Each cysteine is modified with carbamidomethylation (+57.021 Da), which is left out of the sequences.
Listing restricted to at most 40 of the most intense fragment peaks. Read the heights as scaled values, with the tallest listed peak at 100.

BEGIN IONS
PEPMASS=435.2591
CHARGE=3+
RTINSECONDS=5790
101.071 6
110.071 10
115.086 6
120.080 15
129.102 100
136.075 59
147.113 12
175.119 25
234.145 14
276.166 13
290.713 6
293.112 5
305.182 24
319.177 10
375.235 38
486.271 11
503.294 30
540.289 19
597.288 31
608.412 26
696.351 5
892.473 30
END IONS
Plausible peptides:
1) LGLKPVVYEASK - 99%
Modified residues: none
Chemical formula: C61H102N14O17
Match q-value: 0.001
Source protein: Tryptophan 2-monooxygenase (davB, Q88QV1)
Organism: Pseudomonas putida
Fragment assignments:
129.10 y(1)-H2O
136.08 imm. Y
147.11 y(1)
234.15 y(2)
293.11 int(YE)
305.18 y(3)
597.29 y(5)
608.41 b(6)
696.35 y(6)
892.47 y(8)

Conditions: The specimen is from Pseudomonas putida KT2440. Experimental condition: strain: PaW85 (KT2440 isogenic); material: whole cells; genotype: wild type; medium: M9 glucose + casamino acids; time: mid-log phase. Cleaved with trypsin. The experiment used LTQ Orbitrap XL as its mass spectrometer.